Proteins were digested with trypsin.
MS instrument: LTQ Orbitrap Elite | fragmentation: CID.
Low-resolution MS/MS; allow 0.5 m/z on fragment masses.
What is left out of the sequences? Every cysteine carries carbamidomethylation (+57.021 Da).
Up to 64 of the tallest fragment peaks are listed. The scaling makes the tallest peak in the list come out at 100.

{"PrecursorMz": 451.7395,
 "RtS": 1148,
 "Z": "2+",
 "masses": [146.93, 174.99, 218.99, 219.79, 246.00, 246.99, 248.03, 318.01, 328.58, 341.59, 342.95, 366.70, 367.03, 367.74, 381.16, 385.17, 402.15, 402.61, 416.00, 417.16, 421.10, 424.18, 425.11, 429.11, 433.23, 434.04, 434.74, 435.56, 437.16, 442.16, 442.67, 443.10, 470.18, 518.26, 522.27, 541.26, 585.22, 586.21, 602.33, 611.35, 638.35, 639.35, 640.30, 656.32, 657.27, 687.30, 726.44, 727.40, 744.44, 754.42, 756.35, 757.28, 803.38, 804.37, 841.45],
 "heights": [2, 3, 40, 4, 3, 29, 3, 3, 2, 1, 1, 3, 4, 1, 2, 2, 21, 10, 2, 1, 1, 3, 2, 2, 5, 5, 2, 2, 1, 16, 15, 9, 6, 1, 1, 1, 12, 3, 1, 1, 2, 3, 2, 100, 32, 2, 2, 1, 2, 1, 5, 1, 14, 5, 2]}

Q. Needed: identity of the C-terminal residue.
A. Lysine, K.

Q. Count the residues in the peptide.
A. 8 residues in total.

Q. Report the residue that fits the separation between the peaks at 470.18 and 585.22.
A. The two peaks differ by 115.04; this matches aspartate (D), residue mass 115.03.

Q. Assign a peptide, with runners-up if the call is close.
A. VFADSHVK
Confidence: very strong
Runners-up: none

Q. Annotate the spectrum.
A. {"y6+": 656.32, "a2+": 218.99, "b2+": 246.99, "y7++": 402.15, "p-H2O++": 442.67, "y7+": 803.38, "y5+": 585.22, "y4+": 470.18, "y7+ 13C": 804.37, "b4+": 433.23, "b7+": 756.35, "y5+ 13C": 586.21, "y2+": 246.00, "b3+": 318.01, "y6++": 328.58, "y6-H2O+": 638.35, "b7+ 13C": 757.28}

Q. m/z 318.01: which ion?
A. m/z 318.01 represents b3+, namely the first 3 residues (VFA), charge 1+.

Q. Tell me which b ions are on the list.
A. b2, b3, b4 and b7.